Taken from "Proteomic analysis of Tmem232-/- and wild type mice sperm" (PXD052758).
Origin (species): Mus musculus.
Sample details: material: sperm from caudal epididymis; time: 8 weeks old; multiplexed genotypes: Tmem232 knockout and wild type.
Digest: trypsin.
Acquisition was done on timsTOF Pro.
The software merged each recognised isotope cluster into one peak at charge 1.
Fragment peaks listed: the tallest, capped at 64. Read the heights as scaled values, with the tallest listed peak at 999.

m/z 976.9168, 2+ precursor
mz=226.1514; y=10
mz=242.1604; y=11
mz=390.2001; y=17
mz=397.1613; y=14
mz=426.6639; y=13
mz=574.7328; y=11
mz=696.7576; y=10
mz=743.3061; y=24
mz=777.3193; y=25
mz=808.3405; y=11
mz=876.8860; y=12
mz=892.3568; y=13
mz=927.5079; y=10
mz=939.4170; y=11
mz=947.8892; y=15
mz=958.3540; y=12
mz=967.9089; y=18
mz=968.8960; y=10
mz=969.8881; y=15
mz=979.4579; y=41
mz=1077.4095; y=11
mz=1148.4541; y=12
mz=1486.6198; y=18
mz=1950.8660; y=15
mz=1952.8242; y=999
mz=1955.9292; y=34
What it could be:
1. (pyro)-QNLEGDHNDAAMETEAPK | 0.60
Neutral mass: 1951.819 Da
Annotated peaks: y14++ at 743.3061, b7 at 777.3193, b10 at 1077.4095, b11 at 1148.4541, b11++ at 574.7328, prec-H2O++ at 967.9089, prec at 1952.8242